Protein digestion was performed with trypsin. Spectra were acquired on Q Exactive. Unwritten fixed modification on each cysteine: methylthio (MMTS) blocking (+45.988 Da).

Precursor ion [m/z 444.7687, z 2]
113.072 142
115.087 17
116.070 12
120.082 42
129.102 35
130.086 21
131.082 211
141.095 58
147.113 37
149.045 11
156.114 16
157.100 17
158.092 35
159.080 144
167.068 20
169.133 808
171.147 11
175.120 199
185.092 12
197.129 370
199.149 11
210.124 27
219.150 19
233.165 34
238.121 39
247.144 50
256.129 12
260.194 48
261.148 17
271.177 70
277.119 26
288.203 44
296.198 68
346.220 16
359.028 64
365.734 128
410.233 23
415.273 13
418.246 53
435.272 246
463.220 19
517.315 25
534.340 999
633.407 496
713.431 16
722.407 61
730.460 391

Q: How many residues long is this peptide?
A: Length: 8 residues.

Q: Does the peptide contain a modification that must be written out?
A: Modifications to report: none.

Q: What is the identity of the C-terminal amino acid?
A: R, that is, arginine.

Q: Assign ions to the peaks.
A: 534.340 y4, 169.133 internal PV-28, 633.407 y5, 730.460 y6, 197.129 internal PV, 435.272 y3, 131.082 a2, 175.120 y1, 365.734 y6^2+, 271.177 y2-17, 296.198 internal PVV, 418.246 y3-17, 247.144 internal VF, 288.203 y2, 120.082 imm(F), 238.121 b3-18, 158.092 y1-17, 517.315 y4-17, 219.150 internal VF-28, 713.431 y6-17, 256.129 b3

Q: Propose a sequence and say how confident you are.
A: GTPVVFIR, 99%